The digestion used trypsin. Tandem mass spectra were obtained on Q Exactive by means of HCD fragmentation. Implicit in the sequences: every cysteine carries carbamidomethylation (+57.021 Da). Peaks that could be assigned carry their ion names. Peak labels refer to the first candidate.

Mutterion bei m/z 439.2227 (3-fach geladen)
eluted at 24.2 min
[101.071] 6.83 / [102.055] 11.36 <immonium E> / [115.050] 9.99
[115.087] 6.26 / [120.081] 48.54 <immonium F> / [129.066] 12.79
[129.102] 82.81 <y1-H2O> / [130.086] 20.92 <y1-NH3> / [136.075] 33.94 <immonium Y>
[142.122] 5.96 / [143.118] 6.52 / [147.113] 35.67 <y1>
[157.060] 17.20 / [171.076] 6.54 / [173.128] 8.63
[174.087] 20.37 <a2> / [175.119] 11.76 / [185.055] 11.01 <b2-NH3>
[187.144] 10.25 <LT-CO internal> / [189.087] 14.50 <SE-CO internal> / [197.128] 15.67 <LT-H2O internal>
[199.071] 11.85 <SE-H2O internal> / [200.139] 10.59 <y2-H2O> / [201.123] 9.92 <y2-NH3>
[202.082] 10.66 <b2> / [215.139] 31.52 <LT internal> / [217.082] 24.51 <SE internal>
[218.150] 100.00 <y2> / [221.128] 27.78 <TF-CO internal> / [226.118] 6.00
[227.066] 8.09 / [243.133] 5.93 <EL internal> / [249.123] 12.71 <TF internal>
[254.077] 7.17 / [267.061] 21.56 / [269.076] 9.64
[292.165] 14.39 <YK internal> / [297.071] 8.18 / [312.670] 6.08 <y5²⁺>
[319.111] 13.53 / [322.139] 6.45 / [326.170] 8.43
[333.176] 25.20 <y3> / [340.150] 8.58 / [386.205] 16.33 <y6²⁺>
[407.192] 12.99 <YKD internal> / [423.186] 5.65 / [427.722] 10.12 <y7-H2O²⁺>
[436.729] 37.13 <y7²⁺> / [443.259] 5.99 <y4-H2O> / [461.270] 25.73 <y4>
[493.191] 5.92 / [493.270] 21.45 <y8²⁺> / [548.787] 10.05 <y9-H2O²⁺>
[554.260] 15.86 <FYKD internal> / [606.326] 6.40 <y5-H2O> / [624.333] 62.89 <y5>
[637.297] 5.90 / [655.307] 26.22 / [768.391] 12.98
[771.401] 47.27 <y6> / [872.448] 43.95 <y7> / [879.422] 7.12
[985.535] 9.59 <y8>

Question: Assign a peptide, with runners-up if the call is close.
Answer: NSELTFYKDAK
Confidence: 99%

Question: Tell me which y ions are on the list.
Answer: y1, y2, y3, y4, y5, y6, y7 and y8.

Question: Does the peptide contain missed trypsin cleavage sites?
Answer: Uncut after K8; total 1.

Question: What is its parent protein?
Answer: Isoform 2 of Spectrin beta chain, erythrocytic (SPTB, P11277-2), residues 2212 to 2222.

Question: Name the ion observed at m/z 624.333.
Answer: mz=624.333; ion=y5; description=the last 5 residues (YKDAK), charge 1+